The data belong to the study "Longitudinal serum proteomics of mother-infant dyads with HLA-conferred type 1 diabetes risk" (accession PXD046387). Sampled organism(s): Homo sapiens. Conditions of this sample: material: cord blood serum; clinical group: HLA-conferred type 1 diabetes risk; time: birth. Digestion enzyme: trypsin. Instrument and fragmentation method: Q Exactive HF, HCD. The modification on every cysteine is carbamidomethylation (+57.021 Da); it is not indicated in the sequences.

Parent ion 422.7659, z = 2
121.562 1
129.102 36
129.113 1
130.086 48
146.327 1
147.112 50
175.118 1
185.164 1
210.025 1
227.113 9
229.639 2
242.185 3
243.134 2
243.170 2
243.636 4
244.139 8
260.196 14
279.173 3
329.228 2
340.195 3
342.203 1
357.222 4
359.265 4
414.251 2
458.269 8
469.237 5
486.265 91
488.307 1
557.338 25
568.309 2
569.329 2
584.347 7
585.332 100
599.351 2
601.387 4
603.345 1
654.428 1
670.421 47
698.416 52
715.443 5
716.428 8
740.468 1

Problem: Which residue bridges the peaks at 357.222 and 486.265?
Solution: Measured gap 129.043 versus residue mass 129.043: a match to glutamate (E).

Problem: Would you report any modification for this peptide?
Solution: No, nothing to report.

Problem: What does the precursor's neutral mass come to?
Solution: (m/z − 1.00728) × 2 = 843.517 Da.

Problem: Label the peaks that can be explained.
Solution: 147.112 -> y1+; 260.196 -> y2+; 359.265 -> y3+; 488.307 -> y4+; 601.387 -> y5+; 244.139 -> b2+; 357.222 -> b3+; 486.265 -> b4+; 243.636 -> b4++; 585.332 -> b5+; 698.416 -> b6+; 129.102 -> y1-H2O+; 130.086 -> y1-NH3+; 242.185 -> y2-H2O+; 243.170 -> y2-NH3+; 740.468 -> y6-NH3+; 227.113 -> b2-NH3+; 340.195 -> b3-NH3+; 469.237 -> b4-NH3+; 568.309 -> b5-NH3+; 329.228 -> a3+; 458.269 -> a4+; 557.338 -> a5+; 670.421 -> a6+; 414.251 -> parent-NH3++; 243.134 -> int(IE); 342.203 -> int(IEV); 129.113 -> immonium R

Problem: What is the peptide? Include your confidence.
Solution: SRIEVLK [0.99]

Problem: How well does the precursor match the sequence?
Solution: The expected m/z is 422.7662, making the error -0.7 ppm.

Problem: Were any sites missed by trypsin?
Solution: Missed cleavages: 1; C-terminal to R2.

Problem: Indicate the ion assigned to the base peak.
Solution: The annotation at m/z 585.332 is b5+, which stands for the first 5 residues (SRIEV), charge 1+.

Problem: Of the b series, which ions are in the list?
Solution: b2, b3, b4, b5 and b6.